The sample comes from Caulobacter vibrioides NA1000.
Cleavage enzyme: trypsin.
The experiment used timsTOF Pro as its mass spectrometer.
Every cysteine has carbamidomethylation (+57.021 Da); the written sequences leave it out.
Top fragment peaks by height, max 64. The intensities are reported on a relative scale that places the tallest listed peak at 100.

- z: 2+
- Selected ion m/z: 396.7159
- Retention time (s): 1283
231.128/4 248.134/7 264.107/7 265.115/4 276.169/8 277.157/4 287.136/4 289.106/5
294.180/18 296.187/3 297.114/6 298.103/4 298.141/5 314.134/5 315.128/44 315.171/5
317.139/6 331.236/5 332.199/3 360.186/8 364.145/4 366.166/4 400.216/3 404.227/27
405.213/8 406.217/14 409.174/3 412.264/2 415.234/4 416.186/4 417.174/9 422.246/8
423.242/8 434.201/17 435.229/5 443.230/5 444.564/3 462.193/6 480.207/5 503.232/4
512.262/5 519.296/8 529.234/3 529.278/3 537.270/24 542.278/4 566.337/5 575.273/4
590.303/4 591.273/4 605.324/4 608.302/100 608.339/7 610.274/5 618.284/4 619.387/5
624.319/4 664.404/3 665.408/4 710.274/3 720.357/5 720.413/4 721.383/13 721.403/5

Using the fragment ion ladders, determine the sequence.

The precursor is at m/z 396.7159, its charge is 2+, and its neutral mass is 791.417 Da.

From a start of water plus a proton (19.018), the y ions read from the C-terminal end:
y2 294.180: +275.162 = a gap that could be F + K
y3 422.246: +128.066 = Q
y4 537.270: +115.024 = D
y5 608.302: +71.032 = A
y6 721.383: +113.081 = L/I
MH+ minus the last y ion: 71.04 = A

So far the sequence reads ALADQ[gap 275.162], with masses in place of the unread parts. I and L are not distinguished.

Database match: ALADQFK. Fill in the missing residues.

- FK: calculated 275.163, observed 275.162
Whole peptide: calculated 791.418 Da, measured 791.417.

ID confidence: 99%
Fragment ions: 276.169 (y2-H2O); 277.157 (y2-NH3); 294.180 (y2); 315.128 (internal-ADQ); 404.227 (y3-H2O); 405.213 (y3-NH3); 422.246 (y3); 462.193 (internal-ADQF); 537.270 (y4); 590.303 (y5-H2O); 591.273 (y5-NH3); 608.302 (y5); 721.383 (y6)